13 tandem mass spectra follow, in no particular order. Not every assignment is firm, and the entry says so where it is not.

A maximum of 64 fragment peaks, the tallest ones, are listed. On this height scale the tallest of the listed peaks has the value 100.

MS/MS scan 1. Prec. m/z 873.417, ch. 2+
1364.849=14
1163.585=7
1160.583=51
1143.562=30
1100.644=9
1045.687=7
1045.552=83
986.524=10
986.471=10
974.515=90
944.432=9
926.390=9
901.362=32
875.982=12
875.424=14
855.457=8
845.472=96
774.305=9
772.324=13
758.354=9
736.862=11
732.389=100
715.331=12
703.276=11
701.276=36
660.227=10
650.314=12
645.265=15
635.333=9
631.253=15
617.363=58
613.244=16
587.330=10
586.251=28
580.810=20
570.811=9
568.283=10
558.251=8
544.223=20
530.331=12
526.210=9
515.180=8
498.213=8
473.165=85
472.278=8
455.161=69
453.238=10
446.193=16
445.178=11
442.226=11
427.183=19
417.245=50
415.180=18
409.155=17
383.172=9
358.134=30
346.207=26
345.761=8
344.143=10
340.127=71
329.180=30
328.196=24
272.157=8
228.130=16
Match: C[Pyro-carbamidomethyl]LTDLDAEIDSLAQAK
Estimated probability: 0.70
Lower-ranked matches: something else (confidence 0.30)
Fragment ions: 328.20 = y3-18; 329.18 = y3-17; 340.13 = b3-18; 344.14 = DLD internal; 346.21 = y3; 415.18 = DLDA internal; 417.25 = y4; 445.18 = a4; 455.16 = b4-18; 473.17 = b4; 530.33 = y5; 586.25 = b5; 617.36 = y6; 701.28 = b6; 732.39 = y7; 736.86 = y14-17^2; 772.32 = b7; 845.47 = y8; 901.36 = b8; 974.52 = y9; 1045.55 = y10; 1143.56 = y11-17; 1160.58 = y11

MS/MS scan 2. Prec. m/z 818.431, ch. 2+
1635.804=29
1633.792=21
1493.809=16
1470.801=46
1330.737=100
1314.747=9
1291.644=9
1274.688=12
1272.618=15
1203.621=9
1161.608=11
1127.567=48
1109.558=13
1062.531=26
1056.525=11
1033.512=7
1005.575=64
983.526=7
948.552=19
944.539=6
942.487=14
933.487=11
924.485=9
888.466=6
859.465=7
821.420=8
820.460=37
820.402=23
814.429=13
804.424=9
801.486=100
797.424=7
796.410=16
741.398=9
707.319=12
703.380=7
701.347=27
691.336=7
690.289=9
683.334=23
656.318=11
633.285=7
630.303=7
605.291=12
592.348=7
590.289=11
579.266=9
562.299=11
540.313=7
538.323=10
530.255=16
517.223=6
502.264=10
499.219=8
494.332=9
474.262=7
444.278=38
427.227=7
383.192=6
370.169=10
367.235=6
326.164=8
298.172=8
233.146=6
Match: GTGTAEALLQNAYLTI
Estimated probability: 0.90
Protein match: A-kinase anchor protein 3 (Akap3, O88987)
Specificity: one end was not made by the enzyme
Fragment ions: 233.15 = y2; 370.17 = b5-18; 427.23 = LQNA internal; 499.22 = b6-18; 517.22 = b6; 683.33 = b8-18; 701.35 = b8; 796.41 = b9-18; 804.42 = y7-18; 814.43 = b9; 924.49 = b10-18; 942.49 = b10; 1056.53 = b11; 1109.56 = b12-18; 1127.57 = b12; 1272.62 = b13-18

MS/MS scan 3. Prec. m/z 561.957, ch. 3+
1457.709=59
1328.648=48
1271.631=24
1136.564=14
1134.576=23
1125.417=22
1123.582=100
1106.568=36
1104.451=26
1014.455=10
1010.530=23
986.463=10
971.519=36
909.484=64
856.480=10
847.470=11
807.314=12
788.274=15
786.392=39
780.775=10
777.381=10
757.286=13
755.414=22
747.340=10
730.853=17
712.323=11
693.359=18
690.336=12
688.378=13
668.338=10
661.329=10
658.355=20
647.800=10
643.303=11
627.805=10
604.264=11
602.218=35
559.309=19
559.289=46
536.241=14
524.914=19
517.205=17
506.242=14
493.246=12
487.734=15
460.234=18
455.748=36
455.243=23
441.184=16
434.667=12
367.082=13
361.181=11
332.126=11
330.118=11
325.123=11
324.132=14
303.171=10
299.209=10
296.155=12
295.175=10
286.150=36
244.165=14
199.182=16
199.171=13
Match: IIEGHYN[Deamidated]GEQLGKPK
Estimated probability: 0.98
Protein match: Glycerol-3-phosphate acyltransferase 1, mitochondrial (Gpam, Q61586)
Fragment ions: 199.18 = a2; 244.17 = y2; 299.21 = LGK internal; 324.13 = EGH internal; 559.29 = y10-17^2; 627.81 = y11-17^2; 647.80 = b12-18^2; 777.38 = y14-17^2; 856.48 = y8; 971.52 = y9; 1014.46 = b9; 1134.58 = y10; 1271.63 = y11; 1328.65 = y12; 1457.71 = y13

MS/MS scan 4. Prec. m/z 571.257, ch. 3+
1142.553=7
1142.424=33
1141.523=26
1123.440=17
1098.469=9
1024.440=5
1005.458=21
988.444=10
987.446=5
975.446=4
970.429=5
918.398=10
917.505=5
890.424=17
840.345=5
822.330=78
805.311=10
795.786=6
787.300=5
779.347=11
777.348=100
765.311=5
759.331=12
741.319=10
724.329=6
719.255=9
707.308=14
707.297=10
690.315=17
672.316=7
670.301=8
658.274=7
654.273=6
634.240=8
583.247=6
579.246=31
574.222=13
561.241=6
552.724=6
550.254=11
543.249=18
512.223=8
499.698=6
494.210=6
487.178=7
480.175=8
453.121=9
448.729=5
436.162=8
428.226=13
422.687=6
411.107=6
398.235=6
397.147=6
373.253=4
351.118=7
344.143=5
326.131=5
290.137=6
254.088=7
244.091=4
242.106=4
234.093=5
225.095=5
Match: GHT[Dehydrated]DSVQDISFDHSGK
Estimated probability: 0.40
Lower-ranked matches: GHTDS[Dehydrated]VQDISFDHSGK (confidence 0.25); GHTD[Dehydrated]SVQDISFDHSGK (confidence 0.25); something else (confidence 0.10)
Protein match: Platelet-activating factor acetylhydrolase IB subunit beta (Pafah1b1, P63005)
Fragment ions, assuming the first: 225.10 = HS internal; 244.09 = QD internal; 428.23 = y4; 480.18 = b5; 543.25 = y5; 561.24 = b6-18; 579.25 = b6; 672.32 = y6-18; 690.32 = y6; 707.31 = b7; 759.33 = y7-18; 777.35 = y7; 805.31 = b8-17; 822.33 = b8; 890.42 = y8; 918.40 = b9-17; 987.45 = y9-18; 988.44 = y9-17; 1005.46 = y9

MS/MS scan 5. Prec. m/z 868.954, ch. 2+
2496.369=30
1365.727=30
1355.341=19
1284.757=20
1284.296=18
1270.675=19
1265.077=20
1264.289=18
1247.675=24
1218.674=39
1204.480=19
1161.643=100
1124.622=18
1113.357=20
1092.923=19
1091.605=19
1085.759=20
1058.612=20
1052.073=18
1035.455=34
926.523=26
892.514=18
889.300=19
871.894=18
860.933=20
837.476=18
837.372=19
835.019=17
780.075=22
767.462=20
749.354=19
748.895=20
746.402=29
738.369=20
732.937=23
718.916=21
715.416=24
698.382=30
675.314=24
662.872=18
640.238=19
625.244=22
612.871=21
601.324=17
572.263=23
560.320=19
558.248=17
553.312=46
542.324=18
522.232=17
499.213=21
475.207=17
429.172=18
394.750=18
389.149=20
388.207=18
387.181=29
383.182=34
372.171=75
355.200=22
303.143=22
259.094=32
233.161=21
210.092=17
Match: EEIFGPVQQIMKFK[Carbamyl]
Estimated probability: 0.25
Lower-ranked matches: EEIFGPVQQIMK[Carbamyl]FK (confidence 0.15); something else (confidence 0.60)
Fragment ions, assuming the first: 259.09 = b2; 372.17 = b3; 558.25 = b5-18; 601.32 = y10-17^2; 837.48 = y6; 1161.64 = y9; 1218.67 = y10; 1365.73 = y11

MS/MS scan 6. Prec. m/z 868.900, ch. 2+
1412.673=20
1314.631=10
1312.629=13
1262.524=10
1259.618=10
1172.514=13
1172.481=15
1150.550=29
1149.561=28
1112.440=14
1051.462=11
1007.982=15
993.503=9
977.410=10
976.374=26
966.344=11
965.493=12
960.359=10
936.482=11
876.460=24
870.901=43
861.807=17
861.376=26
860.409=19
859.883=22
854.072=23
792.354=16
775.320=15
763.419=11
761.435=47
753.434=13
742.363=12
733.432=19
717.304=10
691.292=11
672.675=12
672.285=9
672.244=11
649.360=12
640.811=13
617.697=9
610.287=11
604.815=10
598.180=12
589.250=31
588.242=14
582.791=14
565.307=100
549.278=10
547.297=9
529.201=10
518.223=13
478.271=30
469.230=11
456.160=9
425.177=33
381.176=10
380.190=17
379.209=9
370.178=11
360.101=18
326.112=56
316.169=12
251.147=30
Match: LHQVSPVDSGEYVC[Trioxidation]R
Estimated probability: 0.85
Lower-ranked matches: something else (confidence 0.15)
Protein match: Basement membrane-specific heparan sulfate proteoglycan core protein (Hspg2, E9PZ16)
Fragment ions: 251.15 = b2; 326.11 = y2; 379.21 = b3; 425.18 = y3; 478.27 = b4; 547.30 = b5-18; 565.31 = b5; 588.24 = y4; 733.43 = a7; 761.44 = b7; 859.88 = precursor-18^2; 876.46 = b8; 976.37 = y8; 1149.56 = b11; 1172.48 = y10; 1312.63 = b12

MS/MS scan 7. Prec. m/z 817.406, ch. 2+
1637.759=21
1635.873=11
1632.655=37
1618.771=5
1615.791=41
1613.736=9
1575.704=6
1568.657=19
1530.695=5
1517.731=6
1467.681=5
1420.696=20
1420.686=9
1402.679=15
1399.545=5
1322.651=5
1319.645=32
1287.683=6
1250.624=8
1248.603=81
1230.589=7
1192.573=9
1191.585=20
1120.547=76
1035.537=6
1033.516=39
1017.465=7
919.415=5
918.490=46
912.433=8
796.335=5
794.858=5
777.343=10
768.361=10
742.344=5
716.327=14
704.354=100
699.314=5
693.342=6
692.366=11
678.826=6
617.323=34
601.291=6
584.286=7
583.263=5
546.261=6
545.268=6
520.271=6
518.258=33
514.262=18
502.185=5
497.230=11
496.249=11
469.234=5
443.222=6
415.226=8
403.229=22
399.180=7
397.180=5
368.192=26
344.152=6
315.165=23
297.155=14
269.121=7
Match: VNTAGASDTLSVN[Deamidated]GQAK
Estimated probability: 0.99
Protein match: Golgi resident protein GCP60 (Acbd3, Q8BMP6)
Fragment ions: 297.16 = b3-18; 315.17 = b3; 368.19 = b4-18; 403.23 = y4; 415.23 = a5; 443.22 = b5; 496.25 = b6-18; 497.23 = b6-17; 514.26 = b6; 518.26 = y5; 601.29 = b7; 617.32 = y6; 704.35 = y7; 716.33 = b8; 912.43 = b10-18; 918.49 = y9; 1033.52 = y10; 1120.55 = y11; 1191.59 = y12; 1230.59 = y13-18; 1248.60 = y13; 1319.65 = y14; 1402.68 = y15-18; 1420.70 = y15

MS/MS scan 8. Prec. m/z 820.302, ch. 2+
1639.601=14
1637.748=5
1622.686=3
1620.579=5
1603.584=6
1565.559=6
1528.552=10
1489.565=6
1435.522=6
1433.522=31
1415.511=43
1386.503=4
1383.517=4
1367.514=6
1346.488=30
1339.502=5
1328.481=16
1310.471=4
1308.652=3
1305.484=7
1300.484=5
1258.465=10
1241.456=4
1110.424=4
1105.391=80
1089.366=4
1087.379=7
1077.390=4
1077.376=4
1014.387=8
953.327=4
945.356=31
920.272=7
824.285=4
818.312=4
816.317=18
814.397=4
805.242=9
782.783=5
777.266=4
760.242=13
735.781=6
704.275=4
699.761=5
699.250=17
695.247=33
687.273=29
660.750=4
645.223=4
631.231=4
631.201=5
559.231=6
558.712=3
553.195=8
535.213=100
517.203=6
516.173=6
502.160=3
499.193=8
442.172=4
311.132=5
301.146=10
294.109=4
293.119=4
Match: GKDPC[Carbamidomethyl]EEEC[Carbamidomethyl]PGSSMG
Estimated probability: 0.99
Specificity: one end was not made by the enzyme
Fragment ions: 294.11 = y3; 301.15 = b3; 502.16 = DPC[Carbamidomethyl]E internal; 516.17 = PC[Carbamidomethyl]EE internal; 517.20 = y6-18; 535.21 = y6; 553.20 = b9^2; 687.27 = b6; 695.25 = y7; 782.78 = b14^2; 805.24 = PC[Carbamidomethyl]EEEC[Carbamidomethyl] internal; 816.32 = b7; 824.29 = y8; 945.36 = b8; 953.33 = y9; 1077.39 = a9; 1087.38 = b9-18; 1105.39 = b9; 1241.46 = b11-18; 1328.48 = b12-18; 1346.49 = b12; 1415.51 = b13-18; 1433.52 = b13; 1565.56 = y14-17; 1639.60 = precursor

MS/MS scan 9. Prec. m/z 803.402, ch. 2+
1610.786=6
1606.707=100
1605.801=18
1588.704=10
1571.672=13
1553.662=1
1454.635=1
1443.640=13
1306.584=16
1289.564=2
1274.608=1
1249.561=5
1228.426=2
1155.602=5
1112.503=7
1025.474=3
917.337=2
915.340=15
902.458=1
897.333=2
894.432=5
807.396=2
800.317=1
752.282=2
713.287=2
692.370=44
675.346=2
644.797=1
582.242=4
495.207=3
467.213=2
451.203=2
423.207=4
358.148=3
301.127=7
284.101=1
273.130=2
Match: AQNHPGVNVDELGQK
Estimated probability: 0.60
Lower-ranked matches: something else (confidence 0.40)
Fragment ions: 423.21 = a4; 451.20 = b4; 902.46 = y8; 1155.60 = y11; 1274.61 = b12; 1605.80 = precursor

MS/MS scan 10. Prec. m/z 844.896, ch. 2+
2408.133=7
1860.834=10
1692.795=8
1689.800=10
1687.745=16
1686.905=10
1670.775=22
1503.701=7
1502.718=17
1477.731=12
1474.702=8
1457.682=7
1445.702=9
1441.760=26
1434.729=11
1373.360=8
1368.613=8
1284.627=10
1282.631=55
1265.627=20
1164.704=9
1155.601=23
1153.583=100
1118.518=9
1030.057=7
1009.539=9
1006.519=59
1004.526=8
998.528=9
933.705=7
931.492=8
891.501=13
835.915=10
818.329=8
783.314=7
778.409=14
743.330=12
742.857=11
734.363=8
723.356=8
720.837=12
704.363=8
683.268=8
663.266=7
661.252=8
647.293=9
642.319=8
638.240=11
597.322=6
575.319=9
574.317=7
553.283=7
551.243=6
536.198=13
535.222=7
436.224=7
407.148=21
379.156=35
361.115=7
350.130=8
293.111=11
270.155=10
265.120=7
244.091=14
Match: ADFIPSLYVFEC[Carbamidomethyl]VE
Estimated probability: 0.45
Lower-ranked matches: something else (confidence 0.55)
Fragment ions: 536.20 = y4; 683.27 = y5; 1006.52 = b9; 1153.58 = b10; 1282.63 = b11; 1502.72 = y12

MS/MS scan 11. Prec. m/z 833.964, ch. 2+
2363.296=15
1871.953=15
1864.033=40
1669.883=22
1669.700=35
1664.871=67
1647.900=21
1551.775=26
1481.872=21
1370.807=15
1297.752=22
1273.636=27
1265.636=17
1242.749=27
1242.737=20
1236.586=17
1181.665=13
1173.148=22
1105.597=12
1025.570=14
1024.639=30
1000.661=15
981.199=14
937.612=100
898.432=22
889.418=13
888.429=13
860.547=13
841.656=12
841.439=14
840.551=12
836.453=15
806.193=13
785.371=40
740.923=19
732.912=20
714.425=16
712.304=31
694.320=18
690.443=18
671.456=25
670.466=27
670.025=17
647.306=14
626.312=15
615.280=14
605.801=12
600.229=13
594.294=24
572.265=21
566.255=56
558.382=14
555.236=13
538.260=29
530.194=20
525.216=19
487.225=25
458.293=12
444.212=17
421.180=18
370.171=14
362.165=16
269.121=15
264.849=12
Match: [Delta:H(2)C(2)]-NAGTC[Carbamidomethyl]LSPAVIVGLLR
Estimated probability: 0.40
Lower-ranked matches: something else (confidence 0.60)
Fragment ions: 269.12 = b3; 370.17 = b4; 530.19 = b5; 670.47 = y6; 712.30 = b7-18; 840.55 = y8; 937.61 = y9; 1024.64 = y10; 1297.75 = y12

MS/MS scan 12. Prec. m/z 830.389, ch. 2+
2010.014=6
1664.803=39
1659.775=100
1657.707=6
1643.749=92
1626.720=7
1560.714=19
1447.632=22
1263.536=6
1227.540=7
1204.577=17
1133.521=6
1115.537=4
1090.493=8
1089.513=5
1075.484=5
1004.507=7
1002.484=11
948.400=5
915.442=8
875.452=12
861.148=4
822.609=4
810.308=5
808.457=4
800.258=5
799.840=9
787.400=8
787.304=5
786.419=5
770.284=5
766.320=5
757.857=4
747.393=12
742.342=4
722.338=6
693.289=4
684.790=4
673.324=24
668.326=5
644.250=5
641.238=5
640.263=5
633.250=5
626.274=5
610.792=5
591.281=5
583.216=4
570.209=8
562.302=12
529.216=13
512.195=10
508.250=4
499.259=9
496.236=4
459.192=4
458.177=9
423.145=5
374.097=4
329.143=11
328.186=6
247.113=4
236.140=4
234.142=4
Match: VLN[Deamidated]DQSSELSSQHSK
Estimated probability: 0.98
Protein match: Protein SPATA31F3 (Spata31f3, Q80YD3)
Fragment ions: 234.14 = y2; 328.19 = b3; 499.26 = y4; 673.32 = y6; 786.42 = y7; 915.44 = y8; 1002.48 = y9; 1089.51 = y10; 1447.63 = y13; 1560.71 = y14; 1659.78 = precursor

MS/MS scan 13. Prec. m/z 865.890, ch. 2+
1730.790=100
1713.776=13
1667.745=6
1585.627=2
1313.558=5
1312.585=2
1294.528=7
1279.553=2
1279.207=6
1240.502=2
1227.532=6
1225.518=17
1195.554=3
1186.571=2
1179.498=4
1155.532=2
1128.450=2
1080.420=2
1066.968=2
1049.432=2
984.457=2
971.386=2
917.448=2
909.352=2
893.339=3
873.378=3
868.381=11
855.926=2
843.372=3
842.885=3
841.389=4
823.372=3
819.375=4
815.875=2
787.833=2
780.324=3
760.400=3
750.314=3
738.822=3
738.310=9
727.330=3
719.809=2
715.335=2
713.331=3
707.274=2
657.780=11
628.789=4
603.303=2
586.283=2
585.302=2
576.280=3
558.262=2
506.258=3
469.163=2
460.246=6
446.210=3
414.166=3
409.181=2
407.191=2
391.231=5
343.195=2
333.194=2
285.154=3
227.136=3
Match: VGVYSPGDN[Deamidated]QHQDWK
Estimated probability: 0.95
Protein match: A-kinase anchor protein 3 (Akap3, O88987)
Fragment ions: 333.19 = y2; 506.26 = b5; 558.26 = y4-18; 576.28 = y4; 585.30 = b6-18; 603.30 = b6; 713.33 = y5; 738.31 = y12^2; 787.83 = y13^2; 823.37 = y6-18; 841.39 = y6; 873.38 = b9-17; 1128.45 = y9; 1225.52 = y10; 1294.53 = y11-18

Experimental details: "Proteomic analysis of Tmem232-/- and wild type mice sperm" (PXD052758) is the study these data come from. Organism of origin: Mus musculus. Cleaved with trypsin. Mass spectrometer used: timsTOF Pro. Fragments with a clear isotope pattern were recalculated as singly charged ions.